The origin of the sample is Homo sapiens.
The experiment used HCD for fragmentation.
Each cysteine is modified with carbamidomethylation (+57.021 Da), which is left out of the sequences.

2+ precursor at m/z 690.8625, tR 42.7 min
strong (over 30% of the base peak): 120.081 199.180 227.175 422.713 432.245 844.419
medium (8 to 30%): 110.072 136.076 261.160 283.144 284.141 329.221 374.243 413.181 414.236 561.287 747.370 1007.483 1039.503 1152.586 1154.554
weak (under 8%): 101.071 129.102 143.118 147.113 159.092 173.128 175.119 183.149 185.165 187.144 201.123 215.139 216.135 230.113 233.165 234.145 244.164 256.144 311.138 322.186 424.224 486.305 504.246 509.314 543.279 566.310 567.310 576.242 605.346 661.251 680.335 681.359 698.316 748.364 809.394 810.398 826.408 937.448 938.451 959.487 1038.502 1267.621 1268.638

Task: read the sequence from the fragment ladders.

The 2+ precursor at m/z 690.8625 corresponds to a neutral mass of 1379.710 Da.

y series | from C-terminus | start H2O + H+ (19.018):
y1 147.113: +128.095 = K
y2 234.145: +87.032 = S
y4 432.245: +198.100 = a gap that may be P + T (this step gives no order)
y5 561.287: +129.042 = E
y6 747.370: +186.083 = W
y7 844.419: +97.049 = P
y8 1007.483: +163.064 = Y
y9 1154.554: +147.071 = F
Mass difference, last y ion to MH+: 226.16 = a mass that would fit L/I + L/I

We read the b series from the N-terminus, starting from a proton (1.007):
b2 227.175: +226.168 = a mass that would fit L/I + L/I
b3 374.243: +147.068 = F

The steps fix <gap 226.168>FYPWE<gap 198.100>SK, where a mass stands for residues that they leave open.

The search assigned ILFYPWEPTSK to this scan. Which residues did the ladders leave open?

IL weighs 226.168, for the gap of 226.168.
PT weighs 198.100, for the gap of 198.100.
The whole peptide comes to 1379.713 Da, against 1379.710 measured.

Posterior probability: 99%
Identified fragments: 147.113: y1, 234.145: y2, 432.245: y4, 561.287: y5, 747.370: y6, 844.419: y7, 422.713: y7++, 1007.483: y8, 504.246: y8++, 1154.554: y9, 227.175: b2, 374.243: b3, 129.102: y1-H2O, 216.135: y2-H2O, 414.236: y4-H2O, 543.279: y5-H2O, 826.408: y7-H2O, 199.180: a2, 233.165: int. LF-CO, 256.144: int. PW-CO, 261.160: int. LF, 283.144: int. FY-CO, 284.141: int. PW, 311.138: int. FY, 413.181: int. PWE, 424.224: int. LFY, 576.242: int. YPWE, 698.316: int. PWEPTS, 120.081: imm F, 136.076: imm Y, 159.092: imm W